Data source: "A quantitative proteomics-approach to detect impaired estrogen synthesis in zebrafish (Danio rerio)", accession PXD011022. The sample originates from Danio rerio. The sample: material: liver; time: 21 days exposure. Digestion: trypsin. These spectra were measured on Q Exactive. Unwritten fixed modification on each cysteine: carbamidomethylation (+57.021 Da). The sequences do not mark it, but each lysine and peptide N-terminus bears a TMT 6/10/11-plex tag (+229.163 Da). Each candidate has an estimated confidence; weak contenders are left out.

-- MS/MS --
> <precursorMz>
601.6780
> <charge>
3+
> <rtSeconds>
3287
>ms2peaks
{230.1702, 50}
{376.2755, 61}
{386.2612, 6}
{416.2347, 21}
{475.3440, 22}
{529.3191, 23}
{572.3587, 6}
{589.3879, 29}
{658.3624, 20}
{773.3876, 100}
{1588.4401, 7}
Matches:
#1 GEIEDLSQLNVK (prob. 99%)
Mods: only the fixed ones
Chemical formula: C73[13C]8H137N17[15N]2O26
Intensity explained: 96%
Backbone bonds with an ion: 7 of 11
Order not shown by the fragments: G1-E2, L6-L9
Ion assignments:
* 773.3876 = b5
* 376.2755 = y1
* 230.1702 = cleaved tag
* 589.3879 = y3
* 529.3191 = b3
* 475.3440 = y2
* 416.2347 = b2
* 658.3624 = b4
* 572.3587 = y3-NH3